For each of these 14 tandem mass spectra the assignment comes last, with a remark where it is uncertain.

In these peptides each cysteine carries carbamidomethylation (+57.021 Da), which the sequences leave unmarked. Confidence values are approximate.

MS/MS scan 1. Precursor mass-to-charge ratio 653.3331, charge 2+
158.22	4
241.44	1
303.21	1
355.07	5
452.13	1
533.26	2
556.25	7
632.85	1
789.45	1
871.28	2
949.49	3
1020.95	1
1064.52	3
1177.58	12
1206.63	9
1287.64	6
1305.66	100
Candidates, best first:
- GALDCSGVKDRK, probability 0.90
Identified fragments:
| m/z | ion |
|---|---|
| 1305.66 | parent |
| 1177.58 | y10 |
| 949.49 | y8 |
| 1064.52 | y9 |
| 789.45 | y7 |
| 303.21 | y2 |

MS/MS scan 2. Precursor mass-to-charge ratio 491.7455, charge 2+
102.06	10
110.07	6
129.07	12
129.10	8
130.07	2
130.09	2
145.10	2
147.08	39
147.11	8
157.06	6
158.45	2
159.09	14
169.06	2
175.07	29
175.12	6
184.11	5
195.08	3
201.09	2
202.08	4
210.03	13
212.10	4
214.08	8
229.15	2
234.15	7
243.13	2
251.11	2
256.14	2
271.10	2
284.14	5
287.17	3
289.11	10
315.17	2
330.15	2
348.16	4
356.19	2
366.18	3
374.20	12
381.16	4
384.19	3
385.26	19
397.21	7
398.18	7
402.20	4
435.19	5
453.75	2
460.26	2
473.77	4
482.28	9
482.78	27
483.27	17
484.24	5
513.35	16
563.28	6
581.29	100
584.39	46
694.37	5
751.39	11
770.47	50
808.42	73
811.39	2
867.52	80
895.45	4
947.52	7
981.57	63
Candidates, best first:
- SSGGLPSYSK, probability 0.99
Identified fragments:
| m/z | ion |
|---|---|
| 581.29 | y5 |
| 808.42 | y8 |
| 147.08 | a2 |
| 175.07 | b2 |
| 374.20 | a5 |
| 751.39 | y7 |
| 289.11 | b4 |
| 129.10 | y1-H2O |
| 214.08 | b3-H2O |
| 147.11 | y1 |
| 234.15 | y2 |
| 397.21 | y3 |
| 563.28 | y5-H2O |
| 157.06 | b2-H2O |
| 694.37 | y6 |
| 484.24 | y4 |
| 435.19 | internal PSYS |
| 402.20 | b5 |
| 895.45 | y9 |
| 348.16 | internal PSY |
| 202.08 | internal SGG |
| 384.19 | b5-H2O |
| 271.10 | b4-H2O |
| 315.17 | internal SGGL |
| 130.09 | y1-NH3 |
| 330.15 | internal PSY-H2O |

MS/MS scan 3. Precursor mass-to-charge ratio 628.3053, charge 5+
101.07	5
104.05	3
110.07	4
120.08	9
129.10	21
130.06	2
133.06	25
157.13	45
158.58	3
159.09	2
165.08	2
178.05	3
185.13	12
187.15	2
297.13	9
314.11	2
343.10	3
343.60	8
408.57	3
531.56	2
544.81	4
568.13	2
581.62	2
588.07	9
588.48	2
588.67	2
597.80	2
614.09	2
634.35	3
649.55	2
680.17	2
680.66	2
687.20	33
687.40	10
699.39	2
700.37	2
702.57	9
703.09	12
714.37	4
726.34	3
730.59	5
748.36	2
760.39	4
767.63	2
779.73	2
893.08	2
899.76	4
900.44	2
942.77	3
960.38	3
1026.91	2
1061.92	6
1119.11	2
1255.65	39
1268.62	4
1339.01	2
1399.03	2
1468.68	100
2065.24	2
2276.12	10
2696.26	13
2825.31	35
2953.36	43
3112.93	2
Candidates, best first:
- ALQECMQHNFSVFREGDAMAKGLEQLK, probability 0.60
Identified fragments:
| m/z | ion |
|---|---|
| 1468.68 | y25-NH3 2+ |
| 157.13 | a2 |
| 2953.36 | y25 |
| 2825.31 | y24 |
| 129.10 | y1-H2O |
| 2696.26 | y23 |
| 185.13 | b2 |
| 687.40 | y6 |
| 120.08 | F immonium |
| 101.07 | Q immonium |
| 110.07 | H immonium |
| 1268.62 | y22 2+ |
| 544.81 | y10 2+ |
| 104.05 | M immonium |
| 614.09 | y26 5+ |

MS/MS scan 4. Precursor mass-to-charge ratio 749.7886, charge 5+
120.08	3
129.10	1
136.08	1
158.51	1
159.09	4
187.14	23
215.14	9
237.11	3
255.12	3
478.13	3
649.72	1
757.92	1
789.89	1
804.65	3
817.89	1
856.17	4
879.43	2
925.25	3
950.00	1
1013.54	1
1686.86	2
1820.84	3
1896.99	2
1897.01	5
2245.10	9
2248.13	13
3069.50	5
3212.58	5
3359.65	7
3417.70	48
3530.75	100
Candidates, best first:
- TIIGFGSPNKAGTHDSHGAPLGDAEIALTREQLGWK, probability 0.60
Identified fragments:
| m/z | ion |
|---|---|
| 3530.75 | y34 |
| 3417.70 | y33 |
| 187.14 | a2 |
| 215.14 | b2 |
| 3069.50 | y29 |
| 1897.01 | y17 |
| 159.09 | W immonium |
| 120.08 | F immonium |
| 1686.86 | y15 |
| 129.10 | y1-H2O |
| 757.92 | y13 2+ |

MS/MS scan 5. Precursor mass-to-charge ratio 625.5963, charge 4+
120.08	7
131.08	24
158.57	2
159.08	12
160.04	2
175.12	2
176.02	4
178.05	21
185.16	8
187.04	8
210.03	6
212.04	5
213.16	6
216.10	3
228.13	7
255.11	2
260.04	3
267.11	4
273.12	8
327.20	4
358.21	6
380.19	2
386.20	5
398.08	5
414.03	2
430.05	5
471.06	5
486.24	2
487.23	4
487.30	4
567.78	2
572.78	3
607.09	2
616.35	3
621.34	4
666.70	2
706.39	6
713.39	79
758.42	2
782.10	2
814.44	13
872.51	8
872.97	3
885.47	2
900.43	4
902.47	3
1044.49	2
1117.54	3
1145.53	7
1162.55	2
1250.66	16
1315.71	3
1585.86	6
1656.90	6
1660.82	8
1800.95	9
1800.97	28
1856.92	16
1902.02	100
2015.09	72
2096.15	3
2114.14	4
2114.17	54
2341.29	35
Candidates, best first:
- SAGGIVLTGSAAAKSTRGEVLAVGNGR, probability 0.90
Identified fragments:
| m/z | ion |
|---|---|
| 1902.02 | y20 |
| 713.39 | y14-H2O 2+ |
| 2015.09 | y21 |
| 2114.17 | y22 |
| 2341.29 | y25 |
| 1800.97 | y19 |
| 131.08 | a2 |
| 159.08 | b2 |
| 185.16 | internal IV-CO |
| 273.12 | b4 |
| 228.13 | internal GGI |
| 213.16 | internal IV |
| 1585.86 | b18 |
| 358.21 | a5 |
| 1656.90 | y17 |
| 386.20 | b5 |
| 621.34 | parent-NH3 4+ |
| 327.20 | internal GGIV |
| 1315.71 | y13 |
| 2096.15 | y22-H2O |
| 216.10 | b3 |
| 666.70 | b22 3+ |
| 255.11 | b4-H2O |
| 175.12 | y1 |

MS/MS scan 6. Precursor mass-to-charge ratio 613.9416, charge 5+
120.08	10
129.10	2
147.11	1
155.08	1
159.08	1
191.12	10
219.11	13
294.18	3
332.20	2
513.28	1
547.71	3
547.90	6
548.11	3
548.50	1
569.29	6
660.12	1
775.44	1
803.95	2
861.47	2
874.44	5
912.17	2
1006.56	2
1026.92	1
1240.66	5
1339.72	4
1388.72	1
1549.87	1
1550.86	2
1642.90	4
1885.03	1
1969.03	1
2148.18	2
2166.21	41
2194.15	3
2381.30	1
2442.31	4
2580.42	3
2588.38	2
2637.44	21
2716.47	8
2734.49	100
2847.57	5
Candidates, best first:
- AFLPGSLVDVRPVRDTLHLEGKELEFK, probability 0.90
Identified fragments:
| m/z | ion |
|---|---|
| 2734.49 | y24 |
| 2166.21 | y18 |
| 2637.44 | y23 |
| 219.11 | b2 |
| 120.08 | F immonium |
| 191.12 | a2 |
| 2716.47 | y24-H2O |
| 569.29 | internal PGSLVD |
| 547.90 | y24 5+ M+1 |
| 2847.57 | y25 |
| 294.18 | y2 |
| 548.11 | y24 5+ M+2 |
| 547.71 | y24 5+ |
| 2580.42 | y22 |
| 332.20 | b3 |
| 912.17 | y24 3+ |
| 129.10 | y1-H2O |
| 2148.18 | y18-H2O |
| 775.44 | y6-H2O |
| 155.08 | internal PG |
| 147.11 | y1 |

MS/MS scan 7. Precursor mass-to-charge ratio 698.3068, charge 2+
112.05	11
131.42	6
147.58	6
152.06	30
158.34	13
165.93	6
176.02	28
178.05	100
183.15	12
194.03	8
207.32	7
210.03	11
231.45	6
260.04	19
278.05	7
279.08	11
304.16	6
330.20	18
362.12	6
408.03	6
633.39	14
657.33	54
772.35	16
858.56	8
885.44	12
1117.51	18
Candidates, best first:
- MM[Oxidation]TMLDPANAER, probability 0.45
- M[Oxidation]MTMLDPANAER, probability 0.40
Identified fragments, taking the likeliest candidate:
| m/z | ion |
|---|---|
| 657.33 | y6 |
| 1117.51 | y10 |
| 772.35 | y7 |
| 885.44 | y8 |
| 279.08 | b2 |
| 362.12 | b3-H2O |
| 304.16 | y2 |

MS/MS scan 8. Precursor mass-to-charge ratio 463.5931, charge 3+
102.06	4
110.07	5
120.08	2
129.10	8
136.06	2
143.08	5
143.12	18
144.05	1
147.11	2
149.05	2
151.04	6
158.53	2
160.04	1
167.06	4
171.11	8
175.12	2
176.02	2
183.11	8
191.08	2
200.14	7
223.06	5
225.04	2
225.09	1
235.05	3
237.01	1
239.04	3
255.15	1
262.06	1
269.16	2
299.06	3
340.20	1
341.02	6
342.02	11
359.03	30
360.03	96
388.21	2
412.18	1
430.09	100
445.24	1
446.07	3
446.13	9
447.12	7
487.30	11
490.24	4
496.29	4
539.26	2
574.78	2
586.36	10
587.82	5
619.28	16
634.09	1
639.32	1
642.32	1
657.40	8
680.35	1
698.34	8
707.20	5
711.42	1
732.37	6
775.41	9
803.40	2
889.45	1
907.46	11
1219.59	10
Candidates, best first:
- REGFELAVSRPK, probability 0.90
Identified fragments:
| m/z | ion |
|---|---|
| 619.28 | b5 |
| 487.30 | y4 |
| 586.36 | y5 |
| 775.41 | a7 |
| 657.40 | y6 |
| 129.10 | y1-H2O |
| 732.37 | b6 |
| 490.24 | b4 |
| 102.06 | E immonium |
| 120.08 | F immonium |
| 803.40 | b7 |
| 147.11 | y1 |

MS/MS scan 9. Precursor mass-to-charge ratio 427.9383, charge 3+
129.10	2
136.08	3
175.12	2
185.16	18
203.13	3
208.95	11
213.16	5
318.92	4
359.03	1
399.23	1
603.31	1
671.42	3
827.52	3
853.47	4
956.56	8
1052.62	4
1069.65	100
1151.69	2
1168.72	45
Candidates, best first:
- IVIERPAKSIR, probability 0.99
Identified fragments:
| m/z | ion |
|---|---|
| 1069.65 | y9 |
| 1168.72 | y10 |
| 185.16 | a2 |
| 956.56 | y8 |
| 213.16 | b2 |
| 1052.62 | y9-NH3 |
| 671.42 | y6 |
| 827.52 | y7 |
| 175.12 | y1 |
| 1151.69 | y10-NH3 |
| 399.23 | internal IER |

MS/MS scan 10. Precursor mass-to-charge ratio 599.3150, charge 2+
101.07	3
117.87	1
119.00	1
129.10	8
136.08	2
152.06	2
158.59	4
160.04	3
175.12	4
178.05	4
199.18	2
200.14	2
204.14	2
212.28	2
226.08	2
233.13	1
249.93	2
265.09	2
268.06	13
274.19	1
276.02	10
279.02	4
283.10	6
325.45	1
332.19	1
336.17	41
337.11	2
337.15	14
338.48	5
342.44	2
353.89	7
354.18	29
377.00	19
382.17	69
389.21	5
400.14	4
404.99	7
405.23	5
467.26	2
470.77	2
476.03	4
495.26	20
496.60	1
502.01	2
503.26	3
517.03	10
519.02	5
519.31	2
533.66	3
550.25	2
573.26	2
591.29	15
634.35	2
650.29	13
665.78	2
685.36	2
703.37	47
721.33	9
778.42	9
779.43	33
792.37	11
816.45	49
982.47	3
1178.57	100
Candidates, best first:
- [Gln->pyro-Glu]-QNGVLISNGQGK, probability 0.99
Identified fragments:
| m/z | ion |
|---|---|
| 382.17 | b4 |
| 816.45 | y8 |
| 703.37 | y7 |
| 354.18 | a4 |
| 495.26 | b5 |
| 129.10 | y1-H2O |
| 283.10 | b3 |
| 389.21 | y4 |
| 503.26 | y5 |
| 101.07 | Q immonium |
| 204.14 | y2 |
| 573.26 | y6-NH3 |
| 685.36 | y7-H2O |
| 467.26 | a5 |
| 226.08 | b2 |
| 265.09 | b3-H2O |
| 332.19 | y3 |

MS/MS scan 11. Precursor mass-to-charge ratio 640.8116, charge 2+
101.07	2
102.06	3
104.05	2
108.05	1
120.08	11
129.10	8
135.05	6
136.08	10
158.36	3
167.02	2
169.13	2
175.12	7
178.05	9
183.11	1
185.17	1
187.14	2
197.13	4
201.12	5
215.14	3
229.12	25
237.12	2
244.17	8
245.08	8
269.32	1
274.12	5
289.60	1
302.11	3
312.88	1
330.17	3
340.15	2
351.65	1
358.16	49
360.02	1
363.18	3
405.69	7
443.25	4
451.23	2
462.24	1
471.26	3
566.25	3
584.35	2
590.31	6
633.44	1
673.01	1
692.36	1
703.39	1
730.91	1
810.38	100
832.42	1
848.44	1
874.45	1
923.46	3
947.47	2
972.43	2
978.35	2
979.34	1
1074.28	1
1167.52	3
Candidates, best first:
- IDEIPFDFER, probability 0.99
Identified fragments:
| m/z | ion |
|---|---|
| 810.38 | y6 |
| 358.16 | b3 |
| 229.12 | b2 |
| 120.08 | F immonium |
| 245.08 | internal DE |
| 405.69 | y6 2+ |
| 175.12 | y1 |
| 201.12 | a2 |
| 330.17 | a3 |
| 566.25 | y4 |
| 102.06 | E immonium |
| 1167.52 | y9 |
| 923.46 | y7 |
| 451.23 | y3 |
| 340.15 | b3-H2O |
| 462.24 | y7 2+ |

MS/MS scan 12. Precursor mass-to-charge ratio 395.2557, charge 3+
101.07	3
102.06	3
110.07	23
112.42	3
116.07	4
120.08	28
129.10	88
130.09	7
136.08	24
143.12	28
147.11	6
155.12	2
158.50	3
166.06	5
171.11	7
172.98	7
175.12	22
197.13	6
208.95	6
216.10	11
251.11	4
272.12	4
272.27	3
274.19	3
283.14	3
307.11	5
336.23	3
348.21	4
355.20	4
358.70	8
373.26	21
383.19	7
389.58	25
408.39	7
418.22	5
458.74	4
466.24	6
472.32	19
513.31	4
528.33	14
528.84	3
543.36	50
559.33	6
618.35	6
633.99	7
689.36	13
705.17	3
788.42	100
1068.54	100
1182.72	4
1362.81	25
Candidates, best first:
- KGDVLKAVVVR, probability 0.99
Identified fragments:
| m/z | ion |
|---|---|
| 543.36 | y5 |
| 389.58 | parent-NH3 3+ |
| 175.12 | y1 |
| 373.26 | y3 |
| 472.32 | y4 |
| 528.33 | y10 2+ |
| 383.19 | b4-NH3 |
| 513.31 | b5 |
| 272.12 | internal GDV |
| 348.21 | b7-NH3 2+ |
| 336.23 | y6 2+ |
| 283.14 | b3-H2O |
| 274.19 | y2 |

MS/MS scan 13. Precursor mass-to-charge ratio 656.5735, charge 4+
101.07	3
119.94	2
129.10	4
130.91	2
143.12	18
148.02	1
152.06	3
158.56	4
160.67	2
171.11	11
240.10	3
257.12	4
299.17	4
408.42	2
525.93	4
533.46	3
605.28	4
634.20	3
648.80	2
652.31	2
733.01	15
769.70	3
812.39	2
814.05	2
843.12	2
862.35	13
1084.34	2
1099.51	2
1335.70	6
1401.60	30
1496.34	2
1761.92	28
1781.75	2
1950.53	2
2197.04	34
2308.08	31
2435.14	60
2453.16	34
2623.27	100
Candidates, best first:
- AVQQPIKAEEKPGRNDPCPCGSGK, probability 0.90
Identified fragments:
| m/z | ion |
|---|---|
| 2623.27 | parent |
| 2435.14 | y22-H2O |
| 2453.16 | y22 |
| 2197.04 | y20 |
| 2308.08 | y21-NH3 |
| 1401.60 | y13 |
| 1761.92 | b16 |
| 143.12 | a2 |
| 733.01 | y20 3+ |
| 862.35 | y8 |
| 171.11 | b2 |
| 299.17 | b3 |
| 129.10 | y1-H2O |
| 257.12 | internal QQ |
| 101.07 | Q immonium |
| 652.31 | parent-NH3 4+ |

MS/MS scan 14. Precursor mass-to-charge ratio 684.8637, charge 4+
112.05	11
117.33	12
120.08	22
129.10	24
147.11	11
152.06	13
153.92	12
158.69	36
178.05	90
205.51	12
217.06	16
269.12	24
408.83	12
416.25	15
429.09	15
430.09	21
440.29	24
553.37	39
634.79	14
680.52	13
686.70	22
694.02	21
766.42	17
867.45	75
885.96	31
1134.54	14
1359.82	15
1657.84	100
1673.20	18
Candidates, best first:
- AAIEKFGEKWTQPGNIVTNGAYTLK, probability 0.60
Identified fragments:
| m/z | ion |
|---|---|
| 867.45 | y8 |
| 885.96 | b16 2+ |
| 129.10 | y1-H2O |
| 269.12 | internal PGN |
| 120.08 | F immonium |
| 147.11 | y1 |

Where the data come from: Sample origin: Escherichia coli. Peptides were produced with trypsin as the protease. The experiment used Q Exactive Plus as its mass spectrometer. Fragments with a clear isotope pattern were recalculated as singly charged ions.